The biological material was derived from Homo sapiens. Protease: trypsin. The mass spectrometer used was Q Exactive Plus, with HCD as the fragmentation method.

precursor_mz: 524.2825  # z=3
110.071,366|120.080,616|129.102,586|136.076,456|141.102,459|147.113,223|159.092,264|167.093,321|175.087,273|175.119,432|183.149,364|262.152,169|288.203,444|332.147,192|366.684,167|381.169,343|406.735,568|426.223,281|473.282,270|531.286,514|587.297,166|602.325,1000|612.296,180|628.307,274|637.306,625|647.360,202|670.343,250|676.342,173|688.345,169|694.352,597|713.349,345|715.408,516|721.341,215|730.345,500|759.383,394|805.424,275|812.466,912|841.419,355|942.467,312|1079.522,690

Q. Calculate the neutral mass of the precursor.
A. The value is 1569.826 Da, the product of (m/z − 1.00728) and 3.

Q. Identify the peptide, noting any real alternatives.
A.
* KC[Carbamidomethyl]QGITAPIEAQVR 99%

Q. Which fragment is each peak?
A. 175.119 [y(1)]; 406.735 [y(7)^2]; 473.282 [y(4)]; 587.297 [b(5)]; 602.325 [y(5)]; 688.345 [b(6)]; 715.408 [y(6)]; 759.383 [b(7)]; 812.466 [y(7)]

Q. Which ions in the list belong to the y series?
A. y1, y4, y5, y6 and y7.

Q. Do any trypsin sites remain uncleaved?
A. 1 in total, after K1.